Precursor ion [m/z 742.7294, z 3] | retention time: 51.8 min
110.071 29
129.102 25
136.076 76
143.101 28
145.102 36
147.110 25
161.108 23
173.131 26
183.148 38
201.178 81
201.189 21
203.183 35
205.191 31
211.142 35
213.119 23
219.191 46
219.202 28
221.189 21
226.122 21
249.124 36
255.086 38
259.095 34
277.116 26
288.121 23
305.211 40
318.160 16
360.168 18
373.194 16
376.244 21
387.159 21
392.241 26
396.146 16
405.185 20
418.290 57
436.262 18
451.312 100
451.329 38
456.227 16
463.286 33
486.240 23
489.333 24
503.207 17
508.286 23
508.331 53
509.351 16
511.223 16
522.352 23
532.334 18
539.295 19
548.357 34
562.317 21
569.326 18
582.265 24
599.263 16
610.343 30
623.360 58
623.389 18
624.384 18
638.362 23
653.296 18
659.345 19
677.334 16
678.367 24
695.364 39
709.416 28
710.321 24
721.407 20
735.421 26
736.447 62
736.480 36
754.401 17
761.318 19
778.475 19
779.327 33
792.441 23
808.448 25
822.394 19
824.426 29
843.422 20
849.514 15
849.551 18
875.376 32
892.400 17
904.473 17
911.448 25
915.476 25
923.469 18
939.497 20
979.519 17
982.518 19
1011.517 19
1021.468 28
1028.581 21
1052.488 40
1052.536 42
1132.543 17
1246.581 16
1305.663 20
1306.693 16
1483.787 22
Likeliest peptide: FENTSEALEAATLLIDGK[iTRAQ8plex], confident
Formula: C91[13C]7H160N23[15N]O34
Monoisotopic mass: 2225.1734 Da
Mass error: -3.2 ppm
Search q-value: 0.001
Measured neutral mass: 2225.166 Da
Order taken from the database: F1-E2, N3-A7, E9-A11, T12-L13
Peaks accounted for: 249.124 -> a2; 277.116 -> b2; 305.211 -> tag ion; 451.312 -> y1; 508.331 -> y2; 532.334 -> y7++; 623.360 -> y3; 736.447 -> y4; 761.318 -> b7-H2O; 779.327 -> b7; 849.551 -> y5; 875.376 -> b8-NH3; 892.400 -> b8; 1246.581 -> b12-H2O

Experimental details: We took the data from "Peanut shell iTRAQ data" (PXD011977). The sample originates from Arachis hypogaea. The sample: run type: fraction series; material: shell; extract: high-pH reversed-phase peptide fraction; itraq channels: mixed treatment conditions. enzyme=trypsin. Instrument = TripleTOF 5600.